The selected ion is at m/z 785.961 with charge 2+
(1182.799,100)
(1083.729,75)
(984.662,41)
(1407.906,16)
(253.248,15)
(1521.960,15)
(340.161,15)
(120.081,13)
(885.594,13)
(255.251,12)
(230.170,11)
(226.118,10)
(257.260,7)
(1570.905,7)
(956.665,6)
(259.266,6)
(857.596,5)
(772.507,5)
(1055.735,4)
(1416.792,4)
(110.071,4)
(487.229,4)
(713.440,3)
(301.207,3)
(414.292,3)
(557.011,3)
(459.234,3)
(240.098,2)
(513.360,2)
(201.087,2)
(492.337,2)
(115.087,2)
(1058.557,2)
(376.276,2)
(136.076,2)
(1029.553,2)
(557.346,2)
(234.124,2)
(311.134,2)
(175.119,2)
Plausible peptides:
- [+229.1629]-ALVAEVVGNLSNR: 0.90
Theoretical neutral mass: 1569.9041 Da; Bond coverage: 5 of 12; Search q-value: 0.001; Protein's organism: Pisum sativum; Order taken from the database: A4-E5, V6-N12
Ion assignments:
mz,ion
175.119,y1
230.170,cleaved tag
301.207,b1
414.292,b2
513.360,b3
713.440,b5
1058.557,y10
1570.905,prec

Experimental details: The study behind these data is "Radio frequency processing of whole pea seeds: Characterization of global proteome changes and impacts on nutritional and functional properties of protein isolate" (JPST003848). The sample was taken from Lathyrus oleraceus subsp. oleraceus. The sample: material: seed protein isolate. enzyme=trypsin. For these measurements the instrument was Q Exactive.